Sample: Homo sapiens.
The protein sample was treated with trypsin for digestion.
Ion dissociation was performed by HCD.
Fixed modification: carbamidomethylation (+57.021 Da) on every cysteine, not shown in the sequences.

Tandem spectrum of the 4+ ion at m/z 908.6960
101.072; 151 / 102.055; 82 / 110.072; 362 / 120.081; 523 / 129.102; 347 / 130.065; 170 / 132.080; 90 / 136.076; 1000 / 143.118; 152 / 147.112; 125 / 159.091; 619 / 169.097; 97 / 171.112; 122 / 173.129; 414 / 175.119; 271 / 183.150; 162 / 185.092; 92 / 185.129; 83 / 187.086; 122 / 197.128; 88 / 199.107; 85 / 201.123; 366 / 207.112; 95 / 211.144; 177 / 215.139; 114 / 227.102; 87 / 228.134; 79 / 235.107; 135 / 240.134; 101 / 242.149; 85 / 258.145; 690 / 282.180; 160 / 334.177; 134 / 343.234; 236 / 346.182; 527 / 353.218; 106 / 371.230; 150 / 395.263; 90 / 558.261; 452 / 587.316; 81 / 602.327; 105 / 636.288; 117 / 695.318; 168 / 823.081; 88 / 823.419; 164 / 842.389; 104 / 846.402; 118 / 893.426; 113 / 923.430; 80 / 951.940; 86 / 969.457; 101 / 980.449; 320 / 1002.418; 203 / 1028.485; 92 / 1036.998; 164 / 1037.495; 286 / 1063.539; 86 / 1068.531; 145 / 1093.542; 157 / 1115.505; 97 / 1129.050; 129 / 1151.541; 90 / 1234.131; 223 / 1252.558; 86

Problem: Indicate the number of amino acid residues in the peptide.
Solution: 34 residues.

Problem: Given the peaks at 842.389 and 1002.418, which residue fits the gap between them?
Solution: The residue mass of cysteine (C) with carbamidomethylation is 160.031, which matches the gap of 160.029.

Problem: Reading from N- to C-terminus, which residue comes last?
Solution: R (arginine).

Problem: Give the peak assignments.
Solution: 136.076 = Imm-Y, 258.145 = b3, 159.091 = Imm-W, 346.182 = y3, 120.081 = Imm-F, 558.261 = y5, 173.129 = a2, 201.123 = b2, 110.072 = Imm-H, 980.449 = y18²⁺, 1037.495 = y19²⁺+i, 175.119 = y1, 343.234 = a4, 1234.131 = y23²⁺, 1002.418 = y8, 211.144 = int(PL), 695.318 = y6, 1036.998 = y19²⁺, 823.419 = y23³⁺+i, 183.150 = int(PL-CO), 282.180 = int(PLA), 1093.542 = y20²⁺, 143.118 = int(LG-CO), 101.072 = Imm-Q, 371.230 = b4, 235.107 = int(YA), 334.177 = int(GLY), 1129.050 = y21²⁺, 171.112 = int(LG), 215.139 = int(IT), 353.218 = b4-H2O, 842.389 = y7, 240.134 = b3-H2O, 1115.505 = y9, 207.112 = int(YA-CO), 185.092 = int(SP), 1028.485 = y19-NH3²⁺, 395.263 = int(PLAL), 197.128 = int(IT-H2O), 823.081 = y23³⁺, 1252.558 = y10, 951.940 = y17²⁺, 185.129 = int(LA), 587.316 = b6-H2O, 923.430 = y16²⁺, 228.134 = int(LGG)

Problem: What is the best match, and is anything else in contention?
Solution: SLGLYAWDDGSPLALLGGHQGGITHLCFHPDGNR (confidence 99%)

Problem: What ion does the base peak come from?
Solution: Ion: Imm-Y. m/z: 136.076. Corresponds to the immonium ion of tyrosine.

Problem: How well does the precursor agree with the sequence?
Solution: Calc. m/z 908.6929, error +3.4 ppm.